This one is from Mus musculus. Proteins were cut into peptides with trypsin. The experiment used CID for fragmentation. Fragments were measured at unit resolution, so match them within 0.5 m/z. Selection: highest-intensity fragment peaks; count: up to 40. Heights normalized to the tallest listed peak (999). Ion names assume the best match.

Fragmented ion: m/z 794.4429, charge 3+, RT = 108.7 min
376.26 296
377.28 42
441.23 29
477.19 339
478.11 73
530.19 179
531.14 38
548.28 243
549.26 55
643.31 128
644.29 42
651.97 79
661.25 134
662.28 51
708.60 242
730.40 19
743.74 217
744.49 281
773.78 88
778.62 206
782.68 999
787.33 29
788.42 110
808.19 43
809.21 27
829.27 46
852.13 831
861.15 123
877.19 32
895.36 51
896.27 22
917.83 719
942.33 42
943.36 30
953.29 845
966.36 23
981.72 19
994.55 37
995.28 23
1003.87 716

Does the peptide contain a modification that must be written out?
Yes, namely a TMT 6/10/11-plex tag on the N-terminus, carbamidomethylation on C9 and a TMT 6/10/11-plex tag on K19.

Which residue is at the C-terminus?
Lysine, i.e. K.

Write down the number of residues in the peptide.
Its length is 19 residues.

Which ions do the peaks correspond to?
ion	m/z
b17^2+	953.29
b16^2+	917.83
b18^2+	1003.87
y2	477.19
y1	376.26
y3	548.28
b12^2+	708.60
b13^2+	743.74
y3-H2O	530.19
y4	661.25
y4-H2O	643.31
precursor-H2O^3+	788.42
y2 M+1	478.11
y3 M+1	549.26
y4 M+1	662.28
y6	895.36
b7	829.27
b8	942.33
y1 M+1	377.28
b18-H2O^2+	994.55
b8 M+1	943.36
b14^2+	787.33
y7	966.36
y6 M+1	896.27

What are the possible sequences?
[TMT6plex]-DGVSAAVIC[Carbamidomethyl]AELASFLATK[TMT6plex] (0.99)